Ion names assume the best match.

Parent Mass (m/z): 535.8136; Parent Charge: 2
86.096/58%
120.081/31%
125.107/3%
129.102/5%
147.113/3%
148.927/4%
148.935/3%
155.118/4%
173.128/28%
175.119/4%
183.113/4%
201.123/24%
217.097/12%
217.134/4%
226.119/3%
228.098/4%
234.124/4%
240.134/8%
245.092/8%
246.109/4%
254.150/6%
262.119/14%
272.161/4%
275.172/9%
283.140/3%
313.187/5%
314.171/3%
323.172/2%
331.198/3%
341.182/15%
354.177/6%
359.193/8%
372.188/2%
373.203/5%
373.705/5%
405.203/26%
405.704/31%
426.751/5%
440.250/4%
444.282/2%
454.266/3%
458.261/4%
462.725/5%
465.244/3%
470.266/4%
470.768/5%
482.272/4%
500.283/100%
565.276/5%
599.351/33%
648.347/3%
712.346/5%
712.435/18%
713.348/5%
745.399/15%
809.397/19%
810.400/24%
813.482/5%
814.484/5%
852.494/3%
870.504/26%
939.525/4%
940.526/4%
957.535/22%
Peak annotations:
- immonium L/I, 86.096
- y1-H2O, 129.102
- y1, 147.113
- a2, 173.128
- b2-H2O, 183.113
- b2, 201.123
- int(PQ), 226.119
- int(SGT-H2O), 228.098
- b3-H2O, 240.134
- int(SGT), 246.109
- int(GTI-H2O), 254.150
- int(GTI), 272.161
- y3, 275.172
- int(PQG), 283.140
- a4, 331.198
- b4-H2O, 341.182
- int(PQGA), 354.177
- b4, 359.193
- y9-H2O++, 426.751
- b5-H2O, 454.266
- y10-H2O++, 470.266
- y5, 500.283
- y6, 599.351
- y7, 712.435
- y8, 813.482
- y8 isotope, 814.484
- y9-H2O, 852.494
- y9, 870.504
- y10-H2O, 939.525
- y10-H2O isotope, 940.526
- y10, 957.535
Assignment: LSGTIVPQGAK - 99%
Mods: none | Molecular formula: C47H83N13O15 | Monoisotopic mass: 1069.6132 Da | Intensity explained: 61% | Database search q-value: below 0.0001 | Protein match: UDP-N-acetylglucosamine 1-carboxyvinyltransferase (murA, A0A2G9IGI1) | Residues the ladder does not order: P7-Q8, G9-A10

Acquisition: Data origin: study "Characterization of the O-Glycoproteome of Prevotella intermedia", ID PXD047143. Sample: Prevotella intermedia ATCC 25611 = DSM 20706. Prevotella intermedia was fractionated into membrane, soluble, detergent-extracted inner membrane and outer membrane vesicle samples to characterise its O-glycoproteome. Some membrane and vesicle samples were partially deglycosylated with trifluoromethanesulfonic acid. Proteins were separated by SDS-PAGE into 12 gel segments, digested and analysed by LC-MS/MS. Recorded for this sample: strain: ATCC 25611. The proteins underwent trypsin digestion. The mass spectrometer was Orbitrap Fusion Lumos.